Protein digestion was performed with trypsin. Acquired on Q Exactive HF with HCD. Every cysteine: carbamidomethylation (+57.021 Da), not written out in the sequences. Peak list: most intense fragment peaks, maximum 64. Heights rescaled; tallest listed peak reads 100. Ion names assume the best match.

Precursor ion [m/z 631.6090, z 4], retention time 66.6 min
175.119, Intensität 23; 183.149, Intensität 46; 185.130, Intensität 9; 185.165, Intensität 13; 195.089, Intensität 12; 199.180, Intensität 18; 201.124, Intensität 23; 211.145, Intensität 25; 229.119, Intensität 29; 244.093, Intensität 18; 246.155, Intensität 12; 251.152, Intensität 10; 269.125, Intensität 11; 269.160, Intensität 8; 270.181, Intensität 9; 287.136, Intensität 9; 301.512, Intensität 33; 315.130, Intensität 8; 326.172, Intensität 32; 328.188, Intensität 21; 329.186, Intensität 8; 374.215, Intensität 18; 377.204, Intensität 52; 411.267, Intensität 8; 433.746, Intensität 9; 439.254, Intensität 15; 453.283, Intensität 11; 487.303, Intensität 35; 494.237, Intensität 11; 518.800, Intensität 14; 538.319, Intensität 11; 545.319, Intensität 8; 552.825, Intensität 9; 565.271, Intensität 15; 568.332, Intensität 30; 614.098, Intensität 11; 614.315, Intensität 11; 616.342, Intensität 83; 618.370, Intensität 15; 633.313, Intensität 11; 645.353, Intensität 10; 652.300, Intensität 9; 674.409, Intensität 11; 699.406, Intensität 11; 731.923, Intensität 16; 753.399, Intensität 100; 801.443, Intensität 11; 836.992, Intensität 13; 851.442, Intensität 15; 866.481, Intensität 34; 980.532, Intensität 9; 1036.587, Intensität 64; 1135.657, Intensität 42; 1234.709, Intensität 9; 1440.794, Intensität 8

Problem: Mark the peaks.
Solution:
175.119 y1 +R
246.155 y2 +A
374.215 y3 +Q
487.303 y4 +I
616.342 y5 +E
753.399 y6 +H
377.204 y6++
866.481 y7 +I
433.746 y7++
1036.587 y9 +GL
518.800 y9++
1135.657 y10 +V
568.332 y10++
674.409 y12++ +LV
731.923 y13++ +D
836.992 y15++ +PI
699.406 y19+++
244.093 b3 +AN[Deamidated]G
315.130 b4 +A
565.271 b6 +LH
851.442 b9 +GTK
645.353 b13++
287.136 a4
183.149 int. PI-CO
185.130 int. AL
195.089 int. HG
201.124 int. ID-CO
211.145 int. PI
229.119 int. ID
251.152 int. LH
270.181 int. VGL
326.172 int. PID
328.188 int. DLV
439.254 int. PIDL

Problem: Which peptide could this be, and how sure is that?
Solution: AN[Deamidated]GALHGTKPIDLVVGLIHEIQAR
Conf.: 0.95